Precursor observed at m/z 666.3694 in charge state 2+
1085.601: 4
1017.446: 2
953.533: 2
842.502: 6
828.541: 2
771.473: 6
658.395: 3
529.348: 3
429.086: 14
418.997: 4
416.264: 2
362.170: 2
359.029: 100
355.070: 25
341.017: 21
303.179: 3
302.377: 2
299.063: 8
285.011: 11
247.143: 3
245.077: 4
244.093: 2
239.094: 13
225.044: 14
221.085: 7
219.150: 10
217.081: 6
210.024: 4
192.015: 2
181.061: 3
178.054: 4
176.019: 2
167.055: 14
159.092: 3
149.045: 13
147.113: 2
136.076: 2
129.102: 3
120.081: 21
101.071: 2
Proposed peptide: VFDQALELLAGR
Match confidence: confident
Runners-up: none
Formula: C60H98N16O18
Monoisotopic mass: 1330.7245 Da
Error: -0.2 ppm
Intensity explained: 18%
Neutral mass: 1330.724 Da
Order not shown by the fragments: V1-F2, A10-R12
Matched peaks:
- 120.081: imm. F
- 219.150: a2
- 842.502: y8
- 771.473: y7
- 1085.601: y10
- 247.143: b2
- 529.348: y5
- 658.395: y6
- 303.179: y3
- 953.533: y9-NH3
- 362.170: b3
- 101.071: imm. Q
- 416.264: y4

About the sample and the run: For digestion, trypsin was used. The instrument in this experiment was Orbitrap Fusion. The software merged each recognised isotope cluster into one peak at charge 1.